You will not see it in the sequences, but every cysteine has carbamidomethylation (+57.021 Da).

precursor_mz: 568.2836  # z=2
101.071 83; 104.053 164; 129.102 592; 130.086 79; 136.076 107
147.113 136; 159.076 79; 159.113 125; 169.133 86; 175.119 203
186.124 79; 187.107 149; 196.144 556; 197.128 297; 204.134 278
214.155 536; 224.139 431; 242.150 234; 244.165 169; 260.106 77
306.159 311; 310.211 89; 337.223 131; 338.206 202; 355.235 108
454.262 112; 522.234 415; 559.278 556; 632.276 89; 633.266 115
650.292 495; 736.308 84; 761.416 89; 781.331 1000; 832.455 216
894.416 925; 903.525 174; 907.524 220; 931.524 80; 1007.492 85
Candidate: QLIMQSEMR
Confidence: 99%
Chemical formula: C46H82N14O15S2
Calculated mass: 1134.5525 Da
Explained intensity: 62%
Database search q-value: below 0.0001
Fragment ions:
101.071: a1
104.053: M immonium
175.119: y1
214.155: a2
224.139: b2-18
242.150: b2
260.106: internal-MQ
306.159: y2
337.223: b3-18
338.206: b3-17
355.235: b3
522.234: y4
559.278: precursor-18^2
632.276: y5-18
633.266: y5-17
650.292: y5
781.331: y6
894.416: y7
1007.492: y8

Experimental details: The analysed material came from Homo sapiens. Sample conditions: material: tumor tissue; clinical group: papillary craniopharyngioma. Protein digestion was performed with trypsin. Instrument: Q Exactive Plus; fragmentation: HCD.